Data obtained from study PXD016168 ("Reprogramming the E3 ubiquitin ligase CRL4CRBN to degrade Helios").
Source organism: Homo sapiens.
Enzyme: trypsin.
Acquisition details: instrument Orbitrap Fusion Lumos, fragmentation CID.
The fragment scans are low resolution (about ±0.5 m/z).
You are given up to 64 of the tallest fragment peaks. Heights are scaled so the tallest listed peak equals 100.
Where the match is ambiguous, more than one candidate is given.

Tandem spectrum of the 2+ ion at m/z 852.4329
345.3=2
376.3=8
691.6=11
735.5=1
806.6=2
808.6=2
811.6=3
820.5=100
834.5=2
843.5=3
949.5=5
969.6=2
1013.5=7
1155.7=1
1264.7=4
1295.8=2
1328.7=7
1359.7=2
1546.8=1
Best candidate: (+229.16)-DGM(+15.99)SVYDSLDK(+229.16)
Certainty: 0.99
Next best: nothing close
Modifications: a TMT 6/10/11-plex tag on the N-terminus, oxidation on M3 and a TMT 6/10/11-plex tag on K11 | Theoretical neutral mass: 1702.8489 Da | Explained intensity: 26% | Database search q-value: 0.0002 | Protein: Serine/threonine-protein kinase A-Raf (ARAF, P10398) | Protein positions: 37-47 | Order taken from the database: G2-M3, S4-V5, Y6-D7, S8-D10
Peaks accounted for: {"y1 +K(+229.16)": 376.3, "y4 +SLD": 691.6, "y6 +YD": 969.6, "y8 +SV": 1155.7, "y10 +GM(+15.99)": 1359.7, "b1 +(+229.16)-D": 345.3, "b5": 735.5, "b7 +YD": 1013.5, "b10 +SLD": 1328.7, "p-H2O(2+)": 843.5}